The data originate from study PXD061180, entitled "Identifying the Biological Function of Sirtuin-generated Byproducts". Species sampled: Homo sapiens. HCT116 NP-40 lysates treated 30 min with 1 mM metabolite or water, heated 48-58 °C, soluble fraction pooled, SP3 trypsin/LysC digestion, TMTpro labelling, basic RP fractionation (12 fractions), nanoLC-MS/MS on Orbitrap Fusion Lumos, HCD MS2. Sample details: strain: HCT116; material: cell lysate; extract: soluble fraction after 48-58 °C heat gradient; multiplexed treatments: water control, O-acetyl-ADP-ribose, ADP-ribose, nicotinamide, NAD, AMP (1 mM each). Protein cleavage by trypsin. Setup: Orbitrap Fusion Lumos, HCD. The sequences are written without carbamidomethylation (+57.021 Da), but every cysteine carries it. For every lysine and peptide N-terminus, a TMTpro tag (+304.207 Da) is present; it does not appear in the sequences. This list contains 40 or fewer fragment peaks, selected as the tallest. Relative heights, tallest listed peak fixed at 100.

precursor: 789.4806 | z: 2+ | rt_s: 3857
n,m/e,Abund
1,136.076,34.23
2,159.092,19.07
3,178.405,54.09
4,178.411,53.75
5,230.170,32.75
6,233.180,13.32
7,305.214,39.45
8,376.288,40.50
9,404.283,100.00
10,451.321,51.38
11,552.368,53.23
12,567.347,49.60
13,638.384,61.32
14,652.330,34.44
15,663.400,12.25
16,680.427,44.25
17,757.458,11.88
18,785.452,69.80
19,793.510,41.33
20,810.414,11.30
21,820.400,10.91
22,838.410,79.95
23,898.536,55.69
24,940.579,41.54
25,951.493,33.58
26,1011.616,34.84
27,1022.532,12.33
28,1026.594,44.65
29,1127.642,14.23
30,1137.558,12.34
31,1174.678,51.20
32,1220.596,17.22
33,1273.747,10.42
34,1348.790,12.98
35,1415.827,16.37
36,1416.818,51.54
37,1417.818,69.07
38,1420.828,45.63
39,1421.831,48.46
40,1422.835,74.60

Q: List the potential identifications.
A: VYAFLQTK
Estimated confidence: 99%
Other contenders: none in contention

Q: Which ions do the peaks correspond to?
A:
m/z 404.28: b1
m/z 785.45: b4
m/z 638.38: b3
m/z 898.54: b5
m/z 552.37: y2
m/z 451.32: y1
m/z 1174.68: y7
m/z 567.35: b2
m/z 1026.59: b6
m/z 680.43: y3
m/z 940.58: y5
m/z 793.51: y4
m/z 376.29: a1
m/z 305.21: cleaved tag
m/z 1011.62: y6
m/z 136.08: Imm-Y
m/z 1127.64: b7
m/z 663.40: y3-NH3
m/z 757.46: a4

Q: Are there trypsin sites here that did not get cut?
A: Missed sites: 0.